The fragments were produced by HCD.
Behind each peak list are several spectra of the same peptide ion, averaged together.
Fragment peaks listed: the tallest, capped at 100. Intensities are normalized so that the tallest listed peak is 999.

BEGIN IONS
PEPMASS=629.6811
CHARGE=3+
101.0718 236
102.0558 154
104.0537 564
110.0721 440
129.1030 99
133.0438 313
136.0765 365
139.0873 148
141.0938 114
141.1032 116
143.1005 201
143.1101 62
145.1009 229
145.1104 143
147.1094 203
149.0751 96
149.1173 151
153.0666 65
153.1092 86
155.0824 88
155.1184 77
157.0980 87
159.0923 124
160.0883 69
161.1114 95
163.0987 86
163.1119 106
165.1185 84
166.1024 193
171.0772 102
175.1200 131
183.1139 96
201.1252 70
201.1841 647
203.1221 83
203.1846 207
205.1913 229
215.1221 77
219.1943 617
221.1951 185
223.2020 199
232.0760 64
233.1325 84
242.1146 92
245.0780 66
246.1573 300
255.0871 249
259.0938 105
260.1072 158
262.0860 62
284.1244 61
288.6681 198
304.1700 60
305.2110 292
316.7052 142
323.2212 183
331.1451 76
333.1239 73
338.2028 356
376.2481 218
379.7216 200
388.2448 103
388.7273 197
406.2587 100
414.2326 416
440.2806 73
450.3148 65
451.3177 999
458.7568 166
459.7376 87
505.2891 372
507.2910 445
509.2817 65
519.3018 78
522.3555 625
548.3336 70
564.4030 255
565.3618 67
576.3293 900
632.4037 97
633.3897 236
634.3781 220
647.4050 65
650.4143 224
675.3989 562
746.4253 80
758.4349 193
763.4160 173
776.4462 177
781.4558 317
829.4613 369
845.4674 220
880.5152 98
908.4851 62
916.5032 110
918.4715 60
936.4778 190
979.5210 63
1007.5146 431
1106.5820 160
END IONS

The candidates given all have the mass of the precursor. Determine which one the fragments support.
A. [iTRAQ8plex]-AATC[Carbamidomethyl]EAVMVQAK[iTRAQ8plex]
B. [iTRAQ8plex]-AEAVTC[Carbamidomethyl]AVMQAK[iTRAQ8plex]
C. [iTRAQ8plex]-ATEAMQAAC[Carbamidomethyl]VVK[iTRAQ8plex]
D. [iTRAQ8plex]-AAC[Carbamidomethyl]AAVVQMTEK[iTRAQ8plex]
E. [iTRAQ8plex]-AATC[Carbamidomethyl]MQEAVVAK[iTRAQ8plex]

Best fit: B

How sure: firm
Fragment assignments: 451.32 y1, 576.33 b3, 522.36 y2, 104.05 imm M, 675.40 b4, 1007.51 b7, 505.29 b2, 781.46 y4, 133.04 imm C(cam), 305.21 intact tag, 101.07 imm Q, 633.39 y3-NH3, 650.41 y3, 376.25 b1, 758.43 b5-H2O, 936.48 b6, 776.45 b5, 1106.58 b8, 102.06 imm E, 880.52 y5, 632.40 y3-H2O, 331.15 internal-C[Carbamidomethyl]AV, 333.12 internal-TC[Carbamidomethyl]A, 548.33 a3, 647.41 a4, 979.52 a7, 908.49 a6, 918.47 b6-H2O